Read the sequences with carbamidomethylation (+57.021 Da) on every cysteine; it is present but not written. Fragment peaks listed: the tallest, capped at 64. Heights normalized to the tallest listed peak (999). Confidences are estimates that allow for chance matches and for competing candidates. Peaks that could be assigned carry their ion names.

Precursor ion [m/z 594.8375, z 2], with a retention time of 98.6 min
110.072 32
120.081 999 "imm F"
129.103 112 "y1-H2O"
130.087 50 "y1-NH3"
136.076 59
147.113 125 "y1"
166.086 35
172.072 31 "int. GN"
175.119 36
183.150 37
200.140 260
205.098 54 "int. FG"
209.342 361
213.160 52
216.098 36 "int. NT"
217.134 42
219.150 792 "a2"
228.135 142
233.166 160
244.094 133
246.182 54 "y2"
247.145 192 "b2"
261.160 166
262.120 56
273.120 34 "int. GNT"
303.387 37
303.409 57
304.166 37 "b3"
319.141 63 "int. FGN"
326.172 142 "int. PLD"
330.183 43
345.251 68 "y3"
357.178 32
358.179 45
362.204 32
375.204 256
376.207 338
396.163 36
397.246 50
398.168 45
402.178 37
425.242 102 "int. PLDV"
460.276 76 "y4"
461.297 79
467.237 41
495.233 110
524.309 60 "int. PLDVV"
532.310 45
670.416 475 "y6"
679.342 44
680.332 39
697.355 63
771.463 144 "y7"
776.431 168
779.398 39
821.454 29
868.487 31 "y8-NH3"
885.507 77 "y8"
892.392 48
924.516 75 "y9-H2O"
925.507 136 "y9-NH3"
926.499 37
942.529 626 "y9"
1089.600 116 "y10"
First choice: VFGNTPLDVVK
How sure: 99%
Calculated monoisotopic mass: 1187.6550 Da
Cleavages seen: 9 of 10
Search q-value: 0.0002
Cleavage: one end was not made by the enzyme

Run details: Material from Drosophila melanogaster was analysed. Enzyme: trypsin. Fragmentation | HCD.